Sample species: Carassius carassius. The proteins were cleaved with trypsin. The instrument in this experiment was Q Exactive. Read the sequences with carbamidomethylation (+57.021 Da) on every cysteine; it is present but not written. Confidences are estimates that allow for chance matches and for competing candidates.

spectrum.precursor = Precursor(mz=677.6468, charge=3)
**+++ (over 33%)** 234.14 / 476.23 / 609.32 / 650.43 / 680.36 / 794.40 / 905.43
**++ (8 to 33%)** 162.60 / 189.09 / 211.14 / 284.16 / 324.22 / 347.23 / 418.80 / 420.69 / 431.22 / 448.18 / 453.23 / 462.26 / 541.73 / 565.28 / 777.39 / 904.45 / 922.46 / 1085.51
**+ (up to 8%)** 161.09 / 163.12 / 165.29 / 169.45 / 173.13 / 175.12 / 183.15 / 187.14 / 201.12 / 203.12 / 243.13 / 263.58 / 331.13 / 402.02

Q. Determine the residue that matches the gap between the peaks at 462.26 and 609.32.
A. Gap of 147.06 observed, consistent with residue mass 147.07 for phenylalanine (F).

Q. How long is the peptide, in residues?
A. Residues: 18.

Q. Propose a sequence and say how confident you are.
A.
1) STIENSQDAYQNAFDISK [99%]

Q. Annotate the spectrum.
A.
y2: 234.14
y3: 347.23
y4: 462.26
y5: 609.32
y6: 680.36
y7: 794.40
y8: 922.46
y9: 1085.51
b2: 189.09
b4: 431.22
y7-NH3: 777.39
y8-H2O: 904.45
y8-NH3: 905.43
y8-NH3(2+): 453.23
b3-H2O: 284.16
a2: 161.09
IS-CO internal: 173.13
IS internal: 201.12
IE internal: 243.13
NAFD internal: 448.18